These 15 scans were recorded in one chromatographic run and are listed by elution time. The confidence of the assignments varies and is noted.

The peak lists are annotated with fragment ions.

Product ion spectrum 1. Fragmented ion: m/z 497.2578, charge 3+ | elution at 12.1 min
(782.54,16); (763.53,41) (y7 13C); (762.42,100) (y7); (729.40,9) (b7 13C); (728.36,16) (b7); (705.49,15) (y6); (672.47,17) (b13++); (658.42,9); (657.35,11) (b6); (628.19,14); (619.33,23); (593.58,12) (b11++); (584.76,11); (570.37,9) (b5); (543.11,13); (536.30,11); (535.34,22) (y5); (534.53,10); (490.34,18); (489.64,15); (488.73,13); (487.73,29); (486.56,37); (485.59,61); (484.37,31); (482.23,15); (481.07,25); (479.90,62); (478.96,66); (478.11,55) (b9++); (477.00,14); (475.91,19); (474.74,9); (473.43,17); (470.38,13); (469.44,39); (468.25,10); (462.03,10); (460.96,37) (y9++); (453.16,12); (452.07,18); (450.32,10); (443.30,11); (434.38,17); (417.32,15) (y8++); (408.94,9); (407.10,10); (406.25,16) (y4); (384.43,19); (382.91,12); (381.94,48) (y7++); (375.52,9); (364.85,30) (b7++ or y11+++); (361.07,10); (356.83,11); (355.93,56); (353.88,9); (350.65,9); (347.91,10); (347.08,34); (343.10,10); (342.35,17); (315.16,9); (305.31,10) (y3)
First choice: LREGNSAGK[Acetyl]ETSAK, probability 99%

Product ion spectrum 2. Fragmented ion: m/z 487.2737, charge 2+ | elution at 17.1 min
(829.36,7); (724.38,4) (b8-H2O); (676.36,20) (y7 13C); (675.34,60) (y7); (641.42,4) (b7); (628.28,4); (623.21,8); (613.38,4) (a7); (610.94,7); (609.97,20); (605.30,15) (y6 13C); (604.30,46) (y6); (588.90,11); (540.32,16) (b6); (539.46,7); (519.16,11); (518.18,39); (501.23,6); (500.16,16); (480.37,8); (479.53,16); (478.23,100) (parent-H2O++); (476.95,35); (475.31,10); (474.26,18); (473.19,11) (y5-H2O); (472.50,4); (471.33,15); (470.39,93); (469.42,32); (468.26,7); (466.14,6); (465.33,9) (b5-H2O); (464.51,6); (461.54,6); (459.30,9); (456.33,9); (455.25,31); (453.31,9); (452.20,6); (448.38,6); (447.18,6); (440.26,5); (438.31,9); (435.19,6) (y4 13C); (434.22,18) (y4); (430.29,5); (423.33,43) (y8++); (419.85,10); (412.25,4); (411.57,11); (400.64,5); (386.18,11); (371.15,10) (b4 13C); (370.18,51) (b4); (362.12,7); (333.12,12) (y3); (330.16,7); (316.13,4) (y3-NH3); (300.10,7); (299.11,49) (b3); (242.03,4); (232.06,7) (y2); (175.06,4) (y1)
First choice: GAK[Acetyl]AIGTTGR, probability 99%

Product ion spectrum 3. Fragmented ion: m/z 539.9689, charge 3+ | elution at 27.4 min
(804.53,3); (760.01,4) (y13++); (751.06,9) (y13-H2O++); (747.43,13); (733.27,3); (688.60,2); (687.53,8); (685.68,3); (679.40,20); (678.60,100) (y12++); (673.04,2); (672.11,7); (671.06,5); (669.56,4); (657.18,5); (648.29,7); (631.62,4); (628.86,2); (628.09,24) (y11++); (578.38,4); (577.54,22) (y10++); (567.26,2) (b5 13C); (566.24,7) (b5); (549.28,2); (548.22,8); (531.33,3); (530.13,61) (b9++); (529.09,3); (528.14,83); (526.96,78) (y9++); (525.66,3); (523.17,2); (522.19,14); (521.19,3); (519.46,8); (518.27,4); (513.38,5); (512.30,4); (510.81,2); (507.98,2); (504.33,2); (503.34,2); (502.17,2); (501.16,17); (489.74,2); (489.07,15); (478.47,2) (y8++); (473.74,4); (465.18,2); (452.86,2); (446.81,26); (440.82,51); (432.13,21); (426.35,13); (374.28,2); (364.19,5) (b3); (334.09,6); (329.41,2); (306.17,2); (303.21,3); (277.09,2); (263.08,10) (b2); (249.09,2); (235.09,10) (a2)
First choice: VYTTTPK[Acetyl]KPNSALR, probability 55%; else VYTTTPKK[Acetyl]PNSALR, probability 45%

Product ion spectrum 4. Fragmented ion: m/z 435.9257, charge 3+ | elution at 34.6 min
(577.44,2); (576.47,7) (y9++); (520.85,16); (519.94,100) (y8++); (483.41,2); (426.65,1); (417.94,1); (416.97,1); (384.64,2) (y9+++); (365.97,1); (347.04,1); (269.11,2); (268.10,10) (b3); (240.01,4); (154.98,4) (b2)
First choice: GPIPLPTRK[Acetyl]ER, probability 90%

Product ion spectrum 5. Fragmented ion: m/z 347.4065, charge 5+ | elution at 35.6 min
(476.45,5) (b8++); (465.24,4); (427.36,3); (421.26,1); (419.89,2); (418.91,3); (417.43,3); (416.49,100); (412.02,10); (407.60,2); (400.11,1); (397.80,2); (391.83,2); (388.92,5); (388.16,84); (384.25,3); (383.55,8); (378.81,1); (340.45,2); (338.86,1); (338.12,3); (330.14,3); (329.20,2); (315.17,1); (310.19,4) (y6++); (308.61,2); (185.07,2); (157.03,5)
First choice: AIRIERVIYTGKEGK, probability 90%

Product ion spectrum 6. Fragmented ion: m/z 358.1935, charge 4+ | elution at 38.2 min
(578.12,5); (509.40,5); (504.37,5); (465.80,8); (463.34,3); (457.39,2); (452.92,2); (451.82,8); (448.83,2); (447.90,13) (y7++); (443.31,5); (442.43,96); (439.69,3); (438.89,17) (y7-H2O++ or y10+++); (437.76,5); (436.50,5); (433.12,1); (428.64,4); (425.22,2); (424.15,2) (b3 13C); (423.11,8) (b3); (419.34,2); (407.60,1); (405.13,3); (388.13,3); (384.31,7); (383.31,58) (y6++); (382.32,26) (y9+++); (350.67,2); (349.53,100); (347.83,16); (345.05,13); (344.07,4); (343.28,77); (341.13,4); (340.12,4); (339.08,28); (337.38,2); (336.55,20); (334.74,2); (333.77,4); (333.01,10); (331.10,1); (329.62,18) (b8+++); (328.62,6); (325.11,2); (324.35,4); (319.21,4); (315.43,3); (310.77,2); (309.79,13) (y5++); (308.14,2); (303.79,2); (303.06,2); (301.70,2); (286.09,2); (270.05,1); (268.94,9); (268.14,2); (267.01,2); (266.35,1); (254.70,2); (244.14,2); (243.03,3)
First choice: DK[Acetyl]HLEFSSLRR, probability 90%; else [Acetyl]-DKHLEFSSLRR, probability 5%

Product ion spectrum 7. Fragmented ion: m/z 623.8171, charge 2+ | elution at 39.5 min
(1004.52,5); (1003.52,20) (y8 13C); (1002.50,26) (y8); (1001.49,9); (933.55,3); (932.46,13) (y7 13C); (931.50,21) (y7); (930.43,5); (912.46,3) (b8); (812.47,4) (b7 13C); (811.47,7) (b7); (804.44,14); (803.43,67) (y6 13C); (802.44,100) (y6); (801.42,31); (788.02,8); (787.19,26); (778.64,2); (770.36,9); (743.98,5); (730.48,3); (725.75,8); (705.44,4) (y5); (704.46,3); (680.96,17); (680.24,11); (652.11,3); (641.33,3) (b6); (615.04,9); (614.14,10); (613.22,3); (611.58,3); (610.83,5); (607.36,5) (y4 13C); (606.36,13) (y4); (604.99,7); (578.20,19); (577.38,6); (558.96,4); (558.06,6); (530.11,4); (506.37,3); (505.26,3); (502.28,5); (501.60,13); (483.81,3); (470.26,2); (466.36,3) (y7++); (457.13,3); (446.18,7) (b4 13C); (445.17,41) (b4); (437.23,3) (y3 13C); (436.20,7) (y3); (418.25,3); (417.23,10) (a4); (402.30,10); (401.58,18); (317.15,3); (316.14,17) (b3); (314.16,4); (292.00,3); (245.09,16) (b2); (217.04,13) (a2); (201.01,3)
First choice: MLAEPVK[Acetyl]TC[Carbamidomethyl]R, probability 99%

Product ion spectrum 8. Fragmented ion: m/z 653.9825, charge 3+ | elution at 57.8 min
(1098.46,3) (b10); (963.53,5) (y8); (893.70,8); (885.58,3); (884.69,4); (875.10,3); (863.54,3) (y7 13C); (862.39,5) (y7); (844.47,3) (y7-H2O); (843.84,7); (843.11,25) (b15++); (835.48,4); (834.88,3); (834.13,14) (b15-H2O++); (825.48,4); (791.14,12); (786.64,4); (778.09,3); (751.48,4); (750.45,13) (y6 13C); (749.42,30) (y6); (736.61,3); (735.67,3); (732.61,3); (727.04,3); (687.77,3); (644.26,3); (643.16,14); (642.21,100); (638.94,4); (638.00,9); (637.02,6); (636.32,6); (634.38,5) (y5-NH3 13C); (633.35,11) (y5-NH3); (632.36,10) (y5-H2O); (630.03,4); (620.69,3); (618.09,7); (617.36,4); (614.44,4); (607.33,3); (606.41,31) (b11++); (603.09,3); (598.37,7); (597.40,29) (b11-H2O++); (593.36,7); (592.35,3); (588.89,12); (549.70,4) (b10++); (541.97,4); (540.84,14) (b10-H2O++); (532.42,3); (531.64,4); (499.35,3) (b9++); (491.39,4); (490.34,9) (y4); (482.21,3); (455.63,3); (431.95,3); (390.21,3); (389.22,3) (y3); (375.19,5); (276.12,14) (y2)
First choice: DLHNMQNGSTLVC[Carbamidomethyl]TLTR, probability 99%

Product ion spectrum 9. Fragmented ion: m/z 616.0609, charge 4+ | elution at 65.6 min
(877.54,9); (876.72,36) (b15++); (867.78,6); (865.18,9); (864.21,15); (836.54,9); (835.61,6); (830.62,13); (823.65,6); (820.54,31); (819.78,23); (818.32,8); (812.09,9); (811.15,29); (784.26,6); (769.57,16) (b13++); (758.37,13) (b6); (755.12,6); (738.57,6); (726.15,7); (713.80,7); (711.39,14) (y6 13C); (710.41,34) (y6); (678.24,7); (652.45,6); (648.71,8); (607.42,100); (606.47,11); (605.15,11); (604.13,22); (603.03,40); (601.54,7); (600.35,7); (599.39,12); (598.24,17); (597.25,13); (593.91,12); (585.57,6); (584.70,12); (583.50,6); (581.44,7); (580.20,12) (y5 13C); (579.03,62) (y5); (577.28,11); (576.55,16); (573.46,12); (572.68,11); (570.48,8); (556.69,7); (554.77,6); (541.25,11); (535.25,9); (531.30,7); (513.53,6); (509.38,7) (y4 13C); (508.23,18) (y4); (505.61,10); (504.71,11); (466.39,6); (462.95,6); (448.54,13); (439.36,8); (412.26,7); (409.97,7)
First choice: EEEKLESHLQNLSTLMAPTYK, probability 90%

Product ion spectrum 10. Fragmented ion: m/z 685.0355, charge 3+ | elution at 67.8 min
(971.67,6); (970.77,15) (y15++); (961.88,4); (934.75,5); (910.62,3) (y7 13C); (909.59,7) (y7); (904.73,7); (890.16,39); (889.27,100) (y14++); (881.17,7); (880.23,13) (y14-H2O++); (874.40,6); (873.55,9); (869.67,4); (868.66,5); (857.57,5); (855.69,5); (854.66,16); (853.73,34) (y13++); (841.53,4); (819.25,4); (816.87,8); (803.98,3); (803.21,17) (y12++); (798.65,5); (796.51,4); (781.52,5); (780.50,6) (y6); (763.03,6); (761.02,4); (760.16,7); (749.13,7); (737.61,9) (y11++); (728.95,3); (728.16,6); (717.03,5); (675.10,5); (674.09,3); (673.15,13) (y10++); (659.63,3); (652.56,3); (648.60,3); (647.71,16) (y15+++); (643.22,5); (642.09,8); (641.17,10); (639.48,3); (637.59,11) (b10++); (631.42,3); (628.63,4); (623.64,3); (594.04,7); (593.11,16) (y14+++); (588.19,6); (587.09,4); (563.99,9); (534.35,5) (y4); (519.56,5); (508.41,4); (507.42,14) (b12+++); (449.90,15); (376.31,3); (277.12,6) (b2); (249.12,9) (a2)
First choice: LYATMEK[Acetyl]HKEVFFVIR, probability 80%; else LYATMEKHK[Acetyl]EVFFVIR, probability 15%

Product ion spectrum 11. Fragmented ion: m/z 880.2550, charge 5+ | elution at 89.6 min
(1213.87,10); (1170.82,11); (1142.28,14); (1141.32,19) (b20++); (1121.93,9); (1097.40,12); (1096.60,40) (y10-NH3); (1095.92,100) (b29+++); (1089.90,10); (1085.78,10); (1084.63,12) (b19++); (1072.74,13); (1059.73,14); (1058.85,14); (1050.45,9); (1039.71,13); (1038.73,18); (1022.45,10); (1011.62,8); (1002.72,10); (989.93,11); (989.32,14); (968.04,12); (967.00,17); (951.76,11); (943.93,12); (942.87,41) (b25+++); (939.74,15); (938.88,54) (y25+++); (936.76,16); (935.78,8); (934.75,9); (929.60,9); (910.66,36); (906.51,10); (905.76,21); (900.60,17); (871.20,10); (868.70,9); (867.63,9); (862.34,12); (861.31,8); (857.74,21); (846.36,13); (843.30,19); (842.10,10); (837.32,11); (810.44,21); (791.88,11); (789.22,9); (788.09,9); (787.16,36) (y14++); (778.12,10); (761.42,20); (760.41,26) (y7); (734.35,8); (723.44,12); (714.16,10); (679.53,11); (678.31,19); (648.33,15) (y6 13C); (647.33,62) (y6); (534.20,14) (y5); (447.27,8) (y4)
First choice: GDQKYFPVYANDGKLLPNFIFVANIESKDPQQIISGNEK, probability 90%

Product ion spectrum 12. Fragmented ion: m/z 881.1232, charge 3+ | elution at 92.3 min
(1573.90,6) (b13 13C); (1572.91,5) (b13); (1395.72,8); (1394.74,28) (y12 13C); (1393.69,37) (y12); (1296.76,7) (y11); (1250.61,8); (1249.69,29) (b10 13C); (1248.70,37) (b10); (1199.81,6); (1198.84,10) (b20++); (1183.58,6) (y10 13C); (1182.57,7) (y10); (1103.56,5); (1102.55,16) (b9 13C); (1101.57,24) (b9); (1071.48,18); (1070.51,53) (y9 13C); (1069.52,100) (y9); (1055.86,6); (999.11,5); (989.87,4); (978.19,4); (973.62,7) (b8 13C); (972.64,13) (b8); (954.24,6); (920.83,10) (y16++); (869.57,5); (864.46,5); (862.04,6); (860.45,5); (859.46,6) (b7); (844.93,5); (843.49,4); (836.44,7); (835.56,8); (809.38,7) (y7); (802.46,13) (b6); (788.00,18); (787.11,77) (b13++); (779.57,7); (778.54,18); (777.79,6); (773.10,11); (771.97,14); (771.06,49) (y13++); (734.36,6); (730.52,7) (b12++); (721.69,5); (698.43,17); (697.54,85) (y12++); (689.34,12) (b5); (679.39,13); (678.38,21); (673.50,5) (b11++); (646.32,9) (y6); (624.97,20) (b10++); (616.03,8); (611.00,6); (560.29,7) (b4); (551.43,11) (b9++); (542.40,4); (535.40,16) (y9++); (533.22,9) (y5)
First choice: NKK[Acetyl]FELGLEFPNLPYYIDGDVK, probability 50%; else NK[Acetyl]KFELGLEFPNLPYYIDGDVK, probability 50%

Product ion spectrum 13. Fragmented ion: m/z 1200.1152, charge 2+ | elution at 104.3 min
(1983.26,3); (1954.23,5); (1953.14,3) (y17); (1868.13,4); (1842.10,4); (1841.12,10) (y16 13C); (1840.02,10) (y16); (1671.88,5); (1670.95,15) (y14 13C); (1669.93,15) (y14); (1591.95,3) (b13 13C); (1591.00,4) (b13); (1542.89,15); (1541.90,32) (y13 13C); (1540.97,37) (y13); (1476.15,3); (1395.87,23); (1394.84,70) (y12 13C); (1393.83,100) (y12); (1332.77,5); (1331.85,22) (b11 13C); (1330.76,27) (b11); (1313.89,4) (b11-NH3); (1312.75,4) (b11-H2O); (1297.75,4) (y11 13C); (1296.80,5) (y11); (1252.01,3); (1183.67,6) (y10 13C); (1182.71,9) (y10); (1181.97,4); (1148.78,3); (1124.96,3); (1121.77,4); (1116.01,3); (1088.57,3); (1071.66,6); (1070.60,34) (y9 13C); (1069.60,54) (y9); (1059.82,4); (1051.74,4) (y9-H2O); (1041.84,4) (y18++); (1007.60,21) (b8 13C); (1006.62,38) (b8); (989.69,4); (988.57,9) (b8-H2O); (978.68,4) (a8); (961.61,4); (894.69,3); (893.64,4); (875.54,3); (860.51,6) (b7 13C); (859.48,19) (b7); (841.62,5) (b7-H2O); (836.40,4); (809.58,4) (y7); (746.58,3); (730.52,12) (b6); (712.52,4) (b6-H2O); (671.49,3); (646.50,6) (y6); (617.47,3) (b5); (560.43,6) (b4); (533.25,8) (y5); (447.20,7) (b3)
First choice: K[Acetyl]FELGLEFPNLPYYIDGDVK, probability 95%

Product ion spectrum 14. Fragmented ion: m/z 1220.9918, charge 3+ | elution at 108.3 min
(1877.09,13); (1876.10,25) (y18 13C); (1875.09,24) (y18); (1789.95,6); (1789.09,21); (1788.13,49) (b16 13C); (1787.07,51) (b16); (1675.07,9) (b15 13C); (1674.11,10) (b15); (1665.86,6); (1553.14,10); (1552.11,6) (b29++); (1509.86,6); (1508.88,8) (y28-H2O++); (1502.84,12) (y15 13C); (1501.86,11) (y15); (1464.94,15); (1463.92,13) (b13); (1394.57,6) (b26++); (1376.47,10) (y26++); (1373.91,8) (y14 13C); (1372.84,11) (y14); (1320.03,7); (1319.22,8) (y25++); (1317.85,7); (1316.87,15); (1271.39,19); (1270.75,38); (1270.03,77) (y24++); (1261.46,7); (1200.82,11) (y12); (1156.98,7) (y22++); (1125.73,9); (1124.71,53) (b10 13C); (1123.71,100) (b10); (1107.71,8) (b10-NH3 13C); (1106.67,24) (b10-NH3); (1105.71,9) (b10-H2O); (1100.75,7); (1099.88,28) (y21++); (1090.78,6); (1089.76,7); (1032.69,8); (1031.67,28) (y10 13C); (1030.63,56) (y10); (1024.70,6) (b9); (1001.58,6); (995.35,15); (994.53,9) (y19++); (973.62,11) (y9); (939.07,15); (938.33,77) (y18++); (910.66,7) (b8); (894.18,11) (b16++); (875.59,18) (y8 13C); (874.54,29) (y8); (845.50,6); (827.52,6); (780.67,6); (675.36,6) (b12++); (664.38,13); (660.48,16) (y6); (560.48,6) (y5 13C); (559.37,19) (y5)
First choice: ITLQNGK[Acetyl]LNVPENPIIPYIEGDGIGVDVTPAMLK, probability 85%

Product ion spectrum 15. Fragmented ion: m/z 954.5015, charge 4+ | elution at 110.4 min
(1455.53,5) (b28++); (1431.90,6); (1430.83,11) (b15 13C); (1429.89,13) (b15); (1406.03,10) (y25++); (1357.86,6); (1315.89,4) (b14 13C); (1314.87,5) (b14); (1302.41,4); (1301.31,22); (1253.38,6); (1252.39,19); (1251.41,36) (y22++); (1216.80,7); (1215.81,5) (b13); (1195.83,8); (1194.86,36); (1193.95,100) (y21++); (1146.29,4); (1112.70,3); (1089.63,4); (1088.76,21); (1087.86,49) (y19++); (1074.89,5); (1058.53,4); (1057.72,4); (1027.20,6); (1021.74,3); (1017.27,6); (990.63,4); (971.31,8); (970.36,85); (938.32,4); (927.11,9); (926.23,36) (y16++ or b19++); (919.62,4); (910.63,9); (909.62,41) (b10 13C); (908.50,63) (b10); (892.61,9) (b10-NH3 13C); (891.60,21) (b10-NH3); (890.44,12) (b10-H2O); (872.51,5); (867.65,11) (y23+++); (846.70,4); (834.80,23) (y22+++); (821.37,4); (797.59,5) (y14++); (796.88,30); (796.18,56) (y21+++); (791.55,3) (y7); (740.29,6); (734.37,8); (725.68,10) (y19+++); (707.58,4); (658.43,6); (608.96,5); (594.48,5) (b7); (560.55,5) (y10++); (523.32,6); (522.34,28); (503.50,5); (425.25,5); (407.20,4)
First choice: LIAGPAANSLPPIVDPDPLIPC[Carbamidomethyl]DLMDGRDAFLTLAR, probability 90%

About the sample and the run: enzyme=trypsin. Fragment spectra were generated by CID and measured on LTQ Orbitrap Elite. Fragment m/z values are accurate only to about 0.5.